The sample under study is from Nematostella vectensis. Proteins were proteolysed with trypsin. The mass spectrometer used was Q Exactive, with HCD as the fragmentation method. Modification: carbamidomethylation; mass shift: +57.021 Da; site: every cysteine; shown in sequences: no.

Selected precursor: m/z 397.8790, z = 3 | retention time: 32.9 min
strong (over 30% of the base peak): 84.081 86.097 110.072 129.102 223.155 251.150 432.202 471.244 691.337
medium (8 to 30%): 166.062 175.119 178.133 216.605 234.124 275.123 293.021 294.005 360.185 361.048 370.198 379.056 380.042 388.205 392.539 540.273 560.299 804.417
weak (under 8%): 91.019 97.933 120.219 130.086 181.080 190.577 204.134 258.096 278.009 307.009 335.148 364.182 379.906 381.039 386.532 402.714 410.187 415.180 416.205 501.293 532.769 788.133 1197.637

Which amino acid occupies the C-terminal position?
Arginine [R].

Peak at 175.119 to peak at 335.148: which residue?
They sit 160.029 apart, and that matches cysteine (C) with carbamidomethylation (residue mass 160.031).

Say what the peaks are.
175.12 → y1 +R
335.15 → y2 +C
432.20 → y3 +P
216.61 → y3^2
560.30 → y4 +K
691.34 → y5 +M
804.42 → y6 +I
402.71 → y6^2
471.24 → y7^2 +H
360.19 → y8^3 +H
251.15 → b2 +LH
388.21 → b3 +H
501.29 → b4 +I
415.18 → y3-NH3
370.20 → b3-H2O
223.16 → a2
275.12 → internal HH
84.08 → imm. K-NH3
86.10 → imm. L/I
110.07 → imm. H

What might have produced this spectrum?
LHHIMKPCR
Conf.: 99%